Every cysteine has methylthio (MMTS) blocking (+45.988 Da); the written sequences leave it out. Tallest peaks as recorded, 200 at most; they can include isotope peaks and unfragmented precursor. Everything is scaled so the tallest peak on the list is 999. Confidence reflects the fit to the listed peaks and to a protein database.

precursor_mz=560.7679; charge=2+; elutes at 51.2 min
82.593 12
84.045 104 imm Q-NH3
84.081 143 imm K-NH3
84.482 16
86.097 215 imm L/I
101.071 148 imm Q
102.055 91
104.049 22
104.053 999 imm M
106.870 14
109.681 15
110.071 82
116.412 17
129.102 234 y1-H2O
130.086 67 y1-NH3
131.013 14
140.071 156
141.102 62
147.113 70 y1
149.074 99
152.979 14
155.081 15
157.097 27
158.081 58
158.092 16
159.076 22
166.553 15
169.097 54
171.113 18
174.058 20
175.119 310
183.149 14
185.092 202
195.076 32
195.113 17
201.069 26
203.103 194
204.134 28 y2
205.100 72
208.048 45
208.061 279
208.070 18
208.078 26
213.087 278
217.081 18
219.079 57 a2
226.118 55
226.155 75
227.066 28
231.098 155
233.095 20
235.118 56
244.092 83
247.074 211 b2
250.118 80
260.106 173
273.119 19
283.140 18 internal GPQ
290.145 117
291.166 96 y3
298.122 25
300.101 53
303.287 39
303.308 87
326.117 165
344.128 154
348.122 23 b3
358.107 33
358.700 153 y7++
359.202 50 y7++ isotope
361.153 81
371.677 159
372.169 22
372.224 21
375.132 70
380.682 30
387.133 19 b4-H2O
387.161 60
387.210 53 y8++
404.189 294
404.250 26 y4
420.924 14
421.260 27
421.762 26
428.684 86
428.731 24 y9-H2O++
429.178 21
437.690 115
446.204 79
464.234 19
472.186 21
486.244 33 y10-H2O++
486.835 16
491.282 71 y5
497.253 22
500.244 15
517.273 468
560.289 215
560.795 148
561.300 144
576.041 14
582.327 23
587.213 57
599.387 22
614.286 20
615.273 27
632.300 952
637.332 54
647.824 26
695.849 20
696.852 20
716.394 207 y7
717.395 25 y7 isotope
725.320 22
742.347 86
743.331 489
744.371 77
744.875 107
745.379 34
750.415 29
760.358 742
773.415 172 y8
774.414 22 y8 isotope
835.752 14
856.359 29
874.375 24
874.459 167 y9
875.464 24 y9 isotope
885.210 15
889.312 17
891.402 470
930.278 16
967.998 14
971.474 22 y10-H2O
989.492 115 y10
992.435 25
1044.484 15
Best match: MDTGPQSLSGK (prob. 0.99)
Mass error: -1.6 ppm
Share of listed intensity explained: 28%
Cleavages seen: 9 of 10
Neutral mass: 1119.521 Da
Stretches of unproven order: P5-Q6
Another precursor seems to contribute: ETMQDLNDR/2 at m/z 561.25, with 175.119 [y1]; 231.098 [b2]; 290.145 [y2]; 404.189 [y3]; 517.273 [y4]; 632.300 [y5]; 760.358 [y6]; 891.402 [y7]

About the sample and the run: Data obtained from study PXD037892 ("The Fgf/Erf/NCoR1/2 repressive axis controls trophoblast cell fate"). The sample analysed here came from Mus musculus. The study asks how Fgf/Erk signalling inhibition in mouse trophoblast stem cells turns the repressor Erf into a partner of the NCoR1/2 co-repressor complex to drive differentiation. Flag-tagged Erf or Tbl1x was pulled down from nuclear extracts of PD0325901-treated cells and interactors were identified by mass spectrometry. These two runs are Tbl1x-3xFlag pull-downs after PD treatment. Experimental condition: strain: TSGFP trophoblast stem cell line; material: trophoblast stem cells; genotype: Tbl1x-3xFlag overexpression; treatment: PD0325901; dose: 3 µM; extract: anti-FLAG co-immunoprecipitation of nuclear extract, on-bead digest; method: Q Exactive HF. The digestion used trypsin. Peptides were fragmented with HCD.